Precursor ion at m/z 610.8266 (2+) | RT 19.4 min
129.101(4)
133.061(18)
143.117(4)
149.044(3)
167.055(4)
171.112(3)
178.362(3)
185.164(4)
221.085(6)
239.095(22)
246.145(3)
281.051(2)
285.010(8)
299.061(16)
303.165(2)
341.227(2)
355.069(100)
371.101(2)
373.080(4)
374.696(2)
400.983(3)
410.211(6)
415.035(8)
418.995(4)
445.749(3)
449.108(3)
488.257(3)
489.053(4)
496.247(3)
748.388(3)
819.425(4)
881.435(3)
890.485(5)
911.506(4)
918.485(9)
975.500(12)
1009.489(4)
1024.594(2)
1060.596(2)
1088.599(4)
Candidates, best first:
- ALRYPM[Oxidation]AVGLN [probable]
PTMs: oxidation on M6
Mass error: +0.3 ppm
Bonds covered: 6 of 10
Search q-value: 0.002
Source protein: Large ribosomal subunit protein eL36 (RPL36, Q9Y3U8)
Observed mass: 1219.639 Da
Specificity: one end was not made by the enzyme
Ion assignments: 133.061 -> y1; 975.500 -> b9; 918.485 -> b8; 410.211 -> b7(2+); 890.485 -> a8; 819.425 -> b7; 1088.599 -> b10; 911.506 -> b9-CH4SO; 246.145 -> y2; 488.257 -> b9(2+); 748.388 -> b6; 341.227 -> b3; 1060.596 -> a10; 1024.594 -> b10-CH4SO; 374.696 -> b6(2+); 303.165 -> y3

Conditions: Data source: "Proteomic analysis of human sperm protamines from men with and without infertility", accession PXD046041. The specimen is from Homo sapiens. The study assesses protamine isoforms and post-translational modifications in human sperm to find how they differ in infertile men with reduced sperm motility or low sperm count. Sperm from fertile normozoospermic men, infertile asthenozoospermic men and infertile oligoasthenoteratozoospermic men were analysed by top-down and bottom-up LC-MS. These bottom-up runs digest gel-isolated protamine bands with trypsin, chymotrypsin or elastase. Hypotonic sperm lysis, reduction/alkylation, HCl acid extraction and TCA precipitation of protamines; SDS-PAGE protamine 1/2 bands digested with trypsin, chymotrypsin or elastase; nanoLC C18 30 min gradient, Orbitrap Fusion Lumos data-dependent MS/MS. Sample details: material: sperm; extract: acid-extracted protamines, gel bands of protamine 1 and 2. Digestion enzyme: chymotrypsin. The mass spectrometer was Orbitrap Fusion Lumos.